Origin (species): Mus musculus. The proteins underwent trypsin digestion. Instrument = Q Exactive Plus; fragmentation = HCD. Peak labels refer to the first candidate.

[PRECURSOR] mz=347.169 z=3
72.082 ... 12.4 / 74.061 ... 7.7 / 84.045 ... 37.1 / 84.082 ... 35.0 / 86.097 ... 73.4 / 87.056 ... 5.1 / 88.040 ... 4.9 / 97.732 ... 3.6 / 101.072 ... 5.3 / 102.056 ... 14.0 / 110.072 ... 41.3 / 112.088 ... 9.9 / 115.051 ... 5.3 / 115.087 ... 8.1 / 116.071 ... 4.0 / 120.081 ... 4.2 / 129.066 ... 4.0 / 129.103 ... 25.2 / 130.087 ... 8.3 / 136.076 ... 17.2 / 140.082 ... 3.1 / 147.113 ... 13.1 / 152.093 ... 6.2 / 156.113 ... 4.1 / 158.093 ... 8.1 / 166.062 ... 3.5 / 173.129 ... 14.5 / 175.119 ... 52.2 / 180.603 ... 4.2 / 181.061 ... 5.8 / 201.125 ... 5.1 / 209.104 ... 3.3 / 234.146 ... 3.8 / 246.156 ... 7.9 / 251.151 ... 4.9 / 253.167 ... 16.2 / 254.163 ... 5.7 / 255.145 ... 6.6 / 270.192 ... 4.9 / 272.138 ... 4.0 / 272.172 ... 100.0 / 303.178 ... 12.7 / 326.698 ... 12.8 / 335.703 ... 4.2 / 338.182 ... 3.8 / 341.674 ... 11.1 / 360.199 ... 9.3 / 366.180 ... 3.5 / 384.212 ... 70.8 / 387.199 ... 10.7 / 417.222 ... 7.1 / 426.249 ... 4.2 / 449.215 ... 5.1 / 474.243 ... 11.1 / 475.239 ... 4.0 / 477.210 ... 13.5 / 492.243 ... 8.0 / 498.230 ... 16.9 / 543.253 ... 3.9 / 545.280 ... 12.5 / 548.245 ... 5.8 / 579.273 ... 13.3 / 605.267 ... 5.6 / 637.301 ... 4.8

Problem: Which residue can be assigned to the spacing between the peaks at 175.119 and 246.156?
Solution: The two peaks differ by 71.037; this matches alanine (A), residue mass 71.037.

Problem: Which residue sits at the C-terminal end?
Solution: Arginine, i.e. R.

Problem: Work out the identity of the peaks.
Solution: {"y1": 175.12, "y2": 246.16, "y3": 303.18, "y3 2+": 152.09, "y4": 360.20, "y4 2+": 180.60, "y5": 417.22, "y6": 474.24, "y7": 545.28, "y8 2+": 341.67, "y1-NH3": 158.09, "b4-H2O": 477.21, "b5-H2O": 548.25, "b6-H2O": 605.27, "a1": 102.06, "internal-DIH": 366.18, "immonium E-H2O": 84.05, "immonium L/I": 86.10, "immonium D": 88.04, "immonium H": 110.07, "immonium R-NH3": 112.09}

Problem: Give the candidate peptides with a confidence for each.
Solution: EDIHAGGGGAR
Reliability: 99%
Could also be: none found

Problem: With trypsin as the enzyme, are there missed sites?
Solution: No, none.

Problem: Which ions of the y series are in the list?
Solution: y1, y2, y3, y4, y5, y6, y7 and y8.

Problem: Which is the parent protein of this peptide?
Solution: Heterogeneous nuclear ribonucleoprotein A0 (Hnrnpa0, Q9CX86), residues 177 to 187.